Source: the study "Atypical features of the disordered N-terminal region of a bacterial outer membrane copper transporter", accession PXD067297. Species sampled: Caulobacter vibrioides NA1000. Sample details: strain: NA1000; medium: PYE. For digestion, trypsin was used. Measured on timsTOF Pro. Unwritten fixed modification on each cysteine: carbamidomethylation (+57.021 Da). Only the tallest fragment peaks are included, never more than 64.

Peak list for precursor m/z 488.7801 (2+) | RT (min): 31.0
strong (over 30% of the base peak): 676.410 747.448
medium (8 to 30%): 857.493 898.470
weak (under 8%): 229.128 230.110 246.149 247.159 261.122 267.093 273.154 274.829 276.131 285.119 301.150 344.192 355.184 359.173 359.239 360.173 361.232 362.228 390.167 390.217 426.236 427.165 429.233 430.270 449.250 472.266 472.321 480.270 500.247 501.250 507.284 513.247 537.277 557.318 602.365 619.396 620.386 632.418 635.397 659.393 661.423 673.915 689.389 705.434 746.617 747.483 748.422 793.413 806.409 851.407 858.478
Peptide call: TQAGFLIAR
P(correct): 99%
Modifications: none; Monoisotopic mass: 975.5502 Da; Explained intensity: 67%; Protein match: TolQ protein (tolQ, A0A0H3CBC4); Neutral mass: 975.546 Da; Cleavage: one end was not made by the enzyme; Order taken from the database: T1-Q2, I7-R9
Interpreted peaks: 229.128 y2-NH3, 230.110 b2, 273.154 a3, 276.131 int AGF, 301.150 b3, 359.239 y3, 472.321 y4, 480.270 precursor-NH3++, 602.365 y5-NH3, 619.396 y5, 676.410 y6, 747.448 y7, 858.478 y8-NH3